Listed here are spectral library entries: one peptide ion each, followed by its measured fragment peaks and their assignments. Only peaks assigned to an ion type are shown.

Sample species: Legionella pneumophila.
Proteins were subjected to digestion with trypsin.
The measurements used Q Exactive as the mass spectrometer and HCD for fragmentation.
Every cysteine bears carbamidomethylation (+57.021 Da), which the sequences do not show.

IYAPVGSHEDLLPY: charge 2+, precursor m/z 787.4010
[
[110.072]=13 [Imm-H],
[136.076]=129 [Imm-Y],
[169.134]=10 [int PV-CO],
[182.081]=26 [y1],
[183.149]=14 [int LP-CO],
[197.129]=10 [int PV],
[201.123]=20 [int DL-CO],
[211.144]=14 [int LP],
[229.118]=10 [int DL],
[249.160]=130 [a2],
[277.155]=145 [b2],
[279.134]=999 [y2],
[348.192]=29 [b3],
[392.218]=22 [y3],
[478.227]=18 [y8-H2O 2+],
[607.284]=16 [int PVGSHE],
[825.426]=10 [b8],
[954.468]=12 [b9],
[1069.489]=50 [b10],
[1154.584]=28 [a11],
[1182.578]=135 [b11],
[1226.604]=19 [y11],
[1267.669]=27 [a12],
[1277.651]=13 [b12-H2O],
[1295.663]=147 [b12]
]
Confidence: confident, 99%

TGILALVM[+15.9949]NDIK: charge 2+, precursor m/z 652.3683
[
[129.102]=230 [y1-H2O],
[130.087]=142 [y1-NH3],
[143.118]=56 [int GI-CO],
[147.113]=234 [y1],
[157.134]=133 [int LA-CO],
[159.077]=357 [b2],
[171.113]=106 [int GI],
[185.129]=180 [int LA],
[199.181]=170 [int IL-CO],
[227.176]=182 [int IL],
[244.166]=121 [a3],
[254.150]=52 [b3-H2O],
[260.197]=143 [y2],
[272.161]=999 [b3],
[284.197]=115 [int GIL],
[357.249]=66 [a4],
[377.113]=52 [int M[+15.9949]ND],
[385.245]=164 [b4],
[428.287]=131 [a5],
[438.271]=97 [b5-H2O],
[456.283]=205 [b5],
[489.267]=137 [y4],
[551.356]=49 [b6-H2O],
[572.304]=183 [y5-CH4SO],
[636.302]=283 [y5],
[671.373]=231 [y6-CH4SO],
[735.371]=554 [y6],
[784.456]=294 [y7-CH4SO],
[830.441]=51 [y7-H2O],
[848.455]=586 [y7],
[855.494]=369 [y8-CH4SO],
[919.493]=795 [y8],
[968.579]=312 [y9-CH4SO],
[1032.575]=375 [y9]
]
Confidence: confident, 99%

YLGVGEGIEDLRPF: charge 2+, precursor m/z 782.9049
[
[102.055]=134 [Imm-E],
[120.081]=656 [Imm-F],
[129.102]=523 [int GV-CO],
[136.076]=979 [Imm-Y],
[157.097]=77 [int GV],
[159.076]=59 [int GE-CO],
[166.086]=168 [y1],
[171.113]=61 [int LG],
[187.071]=186 [int GE],
[201.123]=172 [int DL-CO],
[215.139]=149 [int IE-CO],
[229.118]=131 [int DL],
[243.134]=183 [int IE],
[244.093]=77 [int GEG],
[249.160]=896 [a2],
[263.139]=297 [y2],
[277.155]=711 [b2],
[334.176]=753 [b3],
[357.177]=52 [int GEGI],
[405.249]=307 [a4],
[419.240]=183 [y3],
[433.245]=77 [b4],
[532.325]=747 [y4],
[647.352]=73 [y5],
[776.394]=361 [y6],
[889.478]=132 [y7],
[946.498]=464 [y8],
[1075.539]=232 [y9],
[1132.564]=999 [y10],
[1231.631]=71 [y11],
[1288.656]=527 [y12]
]
Confidence: confident, 99%